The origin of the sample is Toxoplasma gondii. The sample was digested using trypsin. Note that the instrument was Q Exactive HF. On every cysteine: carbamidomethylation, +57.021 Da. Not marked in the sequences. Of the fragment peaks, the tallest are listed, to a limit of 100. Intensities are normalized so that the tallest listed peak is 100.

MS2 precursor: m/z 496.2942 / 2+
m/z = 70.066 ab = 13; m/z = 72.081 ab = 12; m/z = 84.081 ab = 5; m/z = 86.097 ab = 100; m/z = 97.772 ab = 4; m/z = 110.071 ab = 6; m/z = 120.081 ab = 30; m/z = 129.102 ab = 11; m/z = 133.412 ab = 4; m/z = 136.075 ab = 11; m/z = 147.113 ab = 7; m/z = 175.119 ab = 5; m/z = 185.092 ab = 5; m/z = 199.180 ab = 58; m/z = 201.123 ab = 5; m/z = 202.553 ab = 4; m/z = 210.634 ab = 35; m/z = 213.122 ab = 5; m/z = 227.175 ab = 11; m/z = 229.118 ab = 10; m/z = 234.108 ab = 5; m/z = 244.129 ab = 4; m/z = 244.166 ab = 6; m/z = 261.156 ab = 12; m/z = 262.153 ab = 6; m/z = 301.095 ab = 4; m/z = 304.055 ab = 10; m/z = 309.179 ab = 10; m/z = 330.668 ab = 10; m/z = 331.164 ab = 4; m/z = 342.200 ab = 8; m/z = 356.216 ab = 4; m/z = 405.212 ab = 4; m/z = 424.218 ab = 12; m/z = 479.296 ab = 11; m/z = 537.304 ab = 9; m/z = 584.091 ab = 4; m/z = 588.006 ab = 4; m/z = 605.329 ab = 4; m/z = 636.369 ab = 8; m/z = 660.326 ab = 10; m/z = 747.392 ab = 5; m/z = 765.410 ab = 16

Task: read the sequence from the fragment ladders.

Precursor m/z = 496.2942, charge = 2+, neutral mass = 990.574 Da.

Series: y; read from: C-terminus; start: water plus a proton (19.018):
y1 147.113: +128.095 = K
y2 261.156: +114.043 = N
y3 424.218: +163.062 = Y
y4 537.304: +113.086 = L/I
y5 636.369: +99.065 = V
y6 765.410: +129.041 = E
Subtract the last y ion from the whole peptide (MH+): 226.17 = perhaps L/I + L/I

b fragments, read from the N-terminus, starting with one proton (1.007):
b2 227.175: +226.168 = perhaps L/I + L/I
b3 356.216: +129.041 = E

So far the sequence reads [226.168]EVLYNK, with masses in place of the unread parts. L is written for L/I.

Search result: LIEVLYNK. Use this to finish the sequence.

LI weighs 226.168, for the gap of 226.168.
Whole peptide: calculated 990.575 Da, measured 990.574.

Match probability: 0.99
Marked peaks: {"V immonium": 72.081, "K-17 immonium": 84.081, "L/I immonium": 86.097, "y1-18": 129.102, "Y immonium": 136.075, "y1": 147.113, "a2": 199.180, "internal EV-28": 201.123, "b2": 227.175, "internal EV": 229.118, "y2-17": 244.129, "y2": 261.156, "internal IEV": 342.200, "b3": 356.216, "y3": 424.218, "y4": 537.304, "y5": 636.369, "y6-18": 747.392, "y6": 765.410}